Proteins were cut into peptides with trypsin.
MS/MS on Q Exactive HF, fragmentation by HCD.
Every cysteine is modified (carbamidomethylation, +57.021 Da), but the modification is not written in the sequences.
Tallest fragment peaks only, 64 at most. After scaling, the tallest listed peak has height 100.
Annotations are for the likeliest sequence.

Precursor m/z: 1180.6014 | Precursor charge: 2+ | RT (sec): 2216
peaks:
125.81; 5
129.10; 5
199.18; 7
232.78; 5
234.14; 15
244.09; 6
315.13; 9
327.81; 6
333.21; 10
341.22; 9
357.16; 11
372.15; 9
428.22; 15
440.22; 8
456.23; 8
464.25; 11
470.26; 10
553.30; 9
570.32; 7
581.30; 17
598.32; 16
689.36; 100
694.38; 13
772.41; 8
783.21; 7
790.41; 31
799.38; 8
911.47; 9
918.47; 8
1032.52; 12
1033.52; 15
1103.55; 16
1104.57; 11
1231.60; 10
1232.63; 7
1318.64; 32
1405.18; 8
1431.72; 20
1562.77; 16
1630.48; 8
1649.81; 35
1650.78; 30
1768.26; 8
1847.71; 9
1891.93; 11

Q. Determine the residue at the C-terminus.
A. Lysine, i.e. K.

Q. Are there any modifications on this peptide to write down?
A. No reportable modification.

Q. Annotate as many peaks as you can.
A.
m/z 234.14: y2 +SK
m/z 333.21: y3 +V
m/z 464.25: y4 +M
m/z 689.36: y6 +PQ
m/z 790.41: y7 +T
m/z 918.47: y8 +Q
m/z 1032.52: y9 +N
m/z 1103.55: y10 +A
m/z 1231.60: y11 +Q
m/z 1318.64: y12 +S
m/z 1431.72: y13 +L
m/z 1562.77: y14 +M
m/z 1649.81: y15 +S
m/z 341.22: b3 +ILN
m/z 470.26: b4 +E
m/z 598.32: b6 +AG
m/z 129.10: y1-H2O
m/z 772.41: y7-H2O
m/z 581.30: b6-NH3
m/z 694.38: b7-NH3
m/z 911.47: b9-H2O
m/z 199.18: a2
m/z 570.32: a6
m/z 244.09: internal NE
m/z 315.13: internal NEA
m/z 357.16: internal PQM
m/z 372.15: internal NEAG
m/z 456.23: internal PQMV
m/z 1033.52: y9+i

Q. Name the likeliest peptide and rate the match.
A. ILNEAGISMLSQANQTPQMVSK, probability 0.99

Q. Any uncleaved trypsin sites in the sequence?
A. No.

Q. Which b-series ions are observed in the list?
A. b3, b4 and b6.

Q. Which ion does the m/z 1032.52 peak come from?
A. mz=1032.52; ion=y9; description=the last 9 residues (NQTPQMVSK), charge 1+

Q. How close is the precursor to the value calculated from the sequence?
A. The error is +0.3 ppm relative to the theoretical m/z of 1180.6011.